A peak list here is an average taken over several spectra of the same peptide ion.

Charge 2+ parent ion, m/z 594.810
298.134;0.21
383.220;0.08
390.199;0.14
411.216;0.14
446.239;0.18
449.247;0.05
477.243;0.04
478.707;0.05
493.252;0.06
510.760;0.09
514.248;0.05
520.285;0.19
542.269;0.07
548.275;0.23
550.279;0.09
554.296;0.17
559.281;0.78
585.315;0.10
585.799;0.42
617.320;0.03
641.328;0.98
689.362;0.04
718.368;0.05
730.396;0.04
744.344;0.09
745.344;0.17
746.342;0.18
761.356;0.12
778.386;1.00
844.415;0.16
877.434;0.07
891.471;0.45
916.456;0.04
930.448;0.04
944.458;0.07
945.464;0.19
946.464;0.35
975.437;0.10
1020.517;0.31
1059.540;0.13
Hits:
- APELHSEIHR, very high, 99%
Bond coverage: 7 of 9
Matched peaks:
  298.13 b3+
  383.22 a4+
  411.22 b4+
  446.24 y7++
  477.24 int. PELH
  510.76 y8++
  520.29 a5+
  548.28 b5+
  550.28 y9-H2O++
  554.30 y4+
  559.28 y9++
  585.80 p-H2O++
  641.33 y5+
  746.34 b7-H2O+
  761.36 y6-NH3+
  778.39 y6+
  877.43 b8+
  891.47 y7+
  1020.52 y8+

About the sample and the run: Sample source (organism): Zea mays. Peptide fragmentation: CID.